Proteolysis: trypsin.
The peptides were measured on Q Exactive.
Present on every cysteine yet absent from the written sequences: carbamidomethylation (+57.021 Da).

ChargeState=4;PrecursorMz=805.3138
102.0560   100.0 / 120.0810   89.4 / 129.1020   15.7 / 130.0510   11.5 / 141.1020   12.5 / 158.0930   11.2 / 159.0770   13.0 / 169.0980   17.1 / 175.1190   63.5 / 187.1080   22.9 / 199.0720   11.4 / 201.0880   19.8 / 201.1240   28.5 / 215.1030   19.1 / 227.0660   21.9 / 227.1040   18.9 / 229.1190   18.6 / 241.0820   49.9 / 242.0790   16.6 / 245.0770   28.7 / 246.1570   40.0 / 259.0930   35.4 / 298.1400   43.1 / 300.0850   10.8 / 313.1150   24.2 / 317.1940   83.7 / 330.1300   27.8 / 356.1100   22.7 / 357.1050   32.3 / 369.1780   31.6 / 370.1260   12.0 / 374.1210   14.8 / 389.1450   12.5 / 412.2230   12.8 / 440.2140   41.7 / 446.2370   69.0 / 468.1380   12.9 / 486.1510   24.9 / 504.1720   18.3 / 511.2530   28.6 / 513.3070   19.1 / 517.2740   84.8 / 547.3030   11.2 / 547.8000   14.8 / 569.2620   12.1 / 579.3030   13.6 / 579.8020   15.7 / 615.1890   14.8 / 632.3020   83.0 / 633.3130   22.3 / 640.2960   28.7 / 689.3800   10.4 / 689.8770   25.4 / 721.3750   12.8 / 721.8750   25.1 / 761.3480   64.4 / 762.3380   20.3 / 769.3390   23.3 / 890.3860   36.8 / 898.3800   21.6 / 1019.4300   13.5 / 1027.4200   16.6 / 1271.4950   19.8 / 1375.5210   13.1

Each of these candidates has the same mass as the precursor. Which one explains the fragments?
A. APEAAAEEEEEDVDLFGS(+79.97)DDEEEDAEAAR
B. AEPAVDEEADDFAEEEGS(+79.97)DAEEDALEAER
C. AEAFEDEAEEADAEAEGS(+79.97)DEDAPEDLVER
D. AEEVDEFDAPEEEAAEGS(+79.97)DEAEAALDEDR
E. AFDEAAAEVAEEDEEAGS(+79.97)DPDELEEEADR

Which one? A, APEAAAEEEEEDVDLFGS(+79.97)DDEEEDAEAAR. Matches among the b and y ions: 19 for A, 5 for B, 2 for C, 3 for D and 1 for E.

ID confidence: secure, 99%
Peaks accounted for: 175.1190 = y1 +R; 246.1570 = y2 +A; 317.1940 = y3 +A; 446.2370 = y4 +E; 517.2740 = y5 +A; 632.3020 = y6 +D; 761.3480 = y7 +E; 890.3860 = y8 +E; 1019.4300 = y9 +E; 169.0980 = b2 +AP; 298.1400 = b3 +E; 369.1780 = b4 +A; 440.2140 = b5 +A; 511.2530 = b6 +A; 640.2960 = b7 +E; 769.3390 = b8 +E; 898.3800 = b9 +E; 1027.4200 = b10 +E; 1271.4950 = b12 +ED; 158.0930 = y1-NH3; 1375.5210 = y13-H3PO4; 141.1020 = a2; 412.2230 = a5; 187.1080 = int DV-CO; 201.0880 = int EA; 201.1240 = int DL-CO; 215.1030 = int DV; 227.0660 = int ED-H2O; 227.1040 = int PE; 229.1190 = int DL; 241.0820 = int EE-H2O; 245.0770 = int ED; 259.0930 = int EE; 330.1300 = int AEE; 356.1100 = int EED-H2O; 374.1210 = int EED; 569.2620 = int PEAAAE; 102.0560 = immonium E; 120.0810 = immonium F